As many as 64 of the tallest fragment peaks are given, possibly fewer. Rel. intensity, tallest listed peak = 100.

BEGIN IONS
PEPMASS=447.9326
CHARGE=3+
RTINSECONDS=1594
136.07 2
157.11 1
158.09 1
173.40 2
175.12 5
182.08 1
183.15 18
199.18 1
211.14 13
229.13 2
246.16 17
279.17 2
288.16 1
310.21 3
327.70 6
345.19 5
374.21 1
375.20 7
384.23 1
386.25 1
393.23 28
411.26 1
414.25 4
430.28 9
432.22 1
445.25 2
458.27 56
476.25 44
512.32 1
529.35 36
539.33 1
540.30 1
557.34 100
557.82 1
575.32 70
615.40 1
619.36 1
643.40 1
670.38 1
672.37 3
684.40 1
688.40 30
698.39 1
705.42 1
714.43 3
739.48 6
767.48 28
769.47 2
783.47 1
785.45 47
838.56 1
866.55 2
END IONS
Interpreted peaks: 175.12 -> y1 +R, 246.16 -> y2 +A, 375.20 -> y3 +E, 476.25 -> y4 +T, 575.32 -> y5 +V, 288.16 -> y5 2+, 688.40 -> y6 +L, 785.45 -> y7 +P, 393.23 -> y7 2+, 345.19 -> b3 +RST, 458.27 -> b4 +L, 557.34 -> b5 +V, 279.17 -> b5 2+, 327.70 -> b6 2+ +P, 767.48 -> b7 +L, 866.55 -> b8 +V, 157.11 -> y1-H2O, 158.09 -> y1-NH3, 229.13 -> y2-NH3, 670.38 -> y6-H2O, 384.23 -> y7-H2O 2+, 539.33 -> b5-H2O, 540.30 -> b10-NH3 2+, 430.28 -> a4, 529.35 -> a5, 739.48 -> a7, 183.15 -> internal PL-CO, 211.14 -> internal PL, 310.21 -> internal LVP, 411.26 -> internal TLVP
Rank 1: RSTLVPLVTEAR
Probability: 99%
Competing matches: none found
Elemental formula: C58H104N18O18; Calculated monoisotopic mass: 1340.7776 Da; Precursor error: -1.2 ppm; Cleavages seen: 9 of 11; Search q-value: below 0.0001; Taxon: Ferrimicrobium acidiphilum; Precursor neutral mass: 1340.776 Da; Order taken from the database: R1-T3

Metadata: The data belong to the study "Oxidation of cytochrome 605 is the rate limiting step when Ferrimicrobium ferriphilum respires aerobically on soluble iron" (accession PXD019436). The biological material was derived from Ferrimicrobium acidiphilum DSM 19497. Experimental condition: strain: DSM 19497; material: cells. Proteins were cut into peptides with trypsin. MS2 spectra: HCD, acquired on Orbitrap Fusion.